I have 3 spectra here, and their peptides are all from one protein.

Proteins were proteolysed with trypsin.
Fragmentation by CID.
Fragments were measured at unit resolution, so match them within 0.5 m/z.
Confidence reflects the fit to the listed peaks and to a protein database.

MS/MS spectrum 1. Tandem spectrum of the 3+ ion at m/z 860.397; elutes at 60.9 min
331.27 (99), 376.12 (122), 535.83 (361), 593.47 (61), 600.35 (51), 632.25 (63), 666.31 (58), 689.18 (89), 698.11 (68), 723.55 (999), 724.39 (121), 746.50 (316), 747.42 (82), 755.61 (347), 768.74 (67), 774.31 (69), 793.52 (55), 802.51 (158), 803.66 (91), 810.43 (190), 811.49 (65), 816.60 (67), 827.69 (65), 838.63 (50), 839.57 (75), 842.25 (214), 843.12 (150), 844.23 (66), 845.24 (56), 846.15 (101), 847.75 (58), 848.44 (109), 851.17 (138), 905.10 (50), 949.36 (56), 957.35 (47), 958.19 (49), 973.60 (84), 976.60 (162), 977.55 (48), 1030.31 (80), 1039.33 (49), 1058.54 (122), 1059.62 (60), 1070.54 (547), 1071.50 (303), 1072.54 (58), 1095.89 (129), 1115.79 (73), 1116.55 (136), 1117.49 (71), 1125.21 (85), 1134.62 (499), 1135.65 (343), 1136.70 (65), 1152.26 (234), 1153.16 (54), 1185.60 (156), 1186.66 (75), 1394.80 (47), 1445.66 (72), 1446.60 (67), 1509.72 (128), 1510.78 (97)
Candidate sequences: {"YLLSSHFQGTPYDPYGSYGDPSK": "very strong"}
Fragment annotation:
331.27  y3
535.83  y10²⁺
593.47  y11²⁺
689.18  b12-H2O²⁺
698.11  b12²⁺
723.55  y13²⁺
746.50  b13-H2O²⁺
755.61  b13²⁺
802.51  y15²⁺
810.43  y8
811.49  y8 13C
848.44  b7
905.10  b16-H2O²⁺
973.60  y9
976.60  b8
977.55  b8 13C
1030.31  b18-H2O²⁺
1058.54  b19-H2O²⁺
1070.54  y10
1071.50  y10 13C
1095.89  y20²⁺
1125.21  b20²⁺
1134.62  b10
1135.65  b10 13C
1152.26  y21²⁺
1185.60  y11
1186.66  y11 13C
1394.80  b12
1445.66  y13
1446.60  y13 13C
1509.72  b13
1510.78  b13 13C

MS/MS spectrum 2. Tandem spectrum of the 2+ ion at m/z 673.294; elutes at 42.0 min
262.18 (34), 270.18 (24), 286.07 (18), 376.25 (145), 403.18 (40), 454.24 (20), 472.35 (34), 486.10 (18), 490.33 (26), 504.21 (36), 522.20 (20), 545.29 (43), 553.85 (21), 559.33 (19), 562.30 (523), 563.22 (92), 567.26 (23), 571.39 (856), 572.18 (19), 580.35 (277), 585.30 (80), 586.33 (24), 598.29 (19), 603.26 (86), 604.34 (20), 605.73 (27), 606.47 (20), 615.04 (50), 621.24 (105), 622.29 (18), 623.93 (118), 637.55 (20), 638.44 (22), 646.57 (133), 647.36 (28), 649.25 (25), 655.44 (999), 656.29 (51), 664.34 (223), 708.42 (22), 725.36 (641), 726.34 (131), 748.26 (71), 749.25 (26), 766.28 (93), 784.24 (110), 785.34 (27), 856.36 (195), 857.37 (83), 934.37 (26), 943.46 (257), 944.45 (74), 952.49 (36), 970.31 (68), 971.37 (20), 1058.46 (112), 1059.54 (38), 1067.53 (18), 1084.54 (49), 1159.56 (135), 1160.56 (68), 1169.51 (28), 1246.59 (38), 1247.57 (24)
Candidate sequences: {"VSTDSMYWNSR": "very strong"}
Fragment annotation:
262.18  y2
270.18  b3-H2O
376.25  y3
403.18  b4
490.33  b5
545.29  y4-NH3
562.30  y4
563.22  y4 13C
571.39  y9-H2O²⁺
580.35  y9²⁺
603.26  b6-H2O
604.34  b6-H2O 13C
621.24  b6
622.29  b6 13C
623.93  y10²⁺
664.34  precursor-H2O²⁺
708.42  y5-NH3
725.36  y5
726.34  y5 13C
766.28  b7-H2O
784.24  b7
785.34  b7 13C
856.36  y6
857.37  y6 13C
943.46  y7
944.45  y7 13C
952.49  b8-H2O
970.31  b8
971.37  b8 13C
1058.46  y8
1059.54  y8 13C
1067.53  b9-NH3
1084.54  b9
1159.56  y9
1160.56  y9 13C
1246.59  y10
1247.57  y10 13C

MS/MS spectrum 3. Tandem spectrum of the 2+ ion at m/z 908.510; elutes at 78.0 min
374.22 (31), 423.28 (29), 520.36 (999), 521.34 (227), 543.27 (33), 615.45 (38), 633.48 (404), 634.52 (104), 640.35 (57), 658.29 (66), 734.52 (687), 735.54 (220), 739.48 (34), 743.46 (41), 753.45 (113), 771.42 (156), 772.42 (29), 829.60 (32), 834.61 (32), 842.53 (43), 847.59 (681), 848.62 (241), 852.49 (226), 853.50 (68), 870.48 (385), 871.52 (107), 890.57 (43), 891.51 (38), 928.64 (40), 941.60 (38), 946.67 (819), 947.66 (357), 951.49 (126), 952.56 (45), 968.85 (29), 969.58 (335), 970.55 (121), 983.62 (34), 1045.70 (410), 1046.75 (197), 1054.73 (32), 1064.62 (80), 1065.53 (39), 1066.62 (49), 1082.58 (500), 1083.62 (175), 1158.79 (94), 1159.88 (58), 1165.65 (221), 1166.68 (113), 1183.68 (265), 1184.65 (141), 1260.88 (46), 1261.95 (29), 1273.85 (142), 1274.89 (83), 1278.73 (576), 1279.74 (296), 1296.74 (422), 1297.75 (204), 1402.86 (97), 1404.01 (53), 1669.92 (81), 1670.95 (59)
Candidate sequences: {"GGIGEEDLVVLTLPYIK": "very strong"}
Fragment annotation:
423.28  y3
520.36  y4
521.34  y4 13C
543.27  b6
615.45  y5-H2O
633.48  y5
634.52  y5 13C
640.35  b7-H2O
658.29  b7
734.52  y6
735.54  y6 13C
743.46  a8
753.45  b8-H2O
771.42  b8
772.42  b8 13C
829.60  y7-H2O
847.59  y7
848.62  y7 13C
852.49  b9-H2O
870.48  b9
871.52  b9 13C
928.64  y8-H2O
941.60  a10
946.67  y8
947.66  y8 13C
951.49  b10-H2O
969.58  b10
970.55  b10 13C
1045.70  y9
1046.75  y9 13C
1054.73  a11
1064.62  b11-H2O
1065.53  b11-H2O 13C
1082.58  b11
1083.62  b11 13C
1158.79  y10
1159.88  y10 13C
1165.65  b12-H2O
1166.68  b12-H2O 13C
1183.68  b12
1184.65  b12 13C
1273.85  y11
1274.89  y11 13C
1278.73  b13-H2O
1279.74  b13-H2O 13C
1296.74  b13
1297.75  b13 13C
1402.86  y12
1404.01  y12 13C
1669.92  b16
1670.95  b16 13C

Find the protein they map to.
Dipeptidase (SAMN02745229_02002, A0A1M5Z768, Butyrivibrio fibrisolvens).

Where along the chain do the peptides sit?
GGIGEEDLVVLTLPYIK (117-133), YLLSSHFQGTPYDPYGSYGDPSK (299-321), VSTDSMYWNSR (382-392).

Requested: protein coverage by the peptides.
Coverage by residue: 51 of 482 (11%).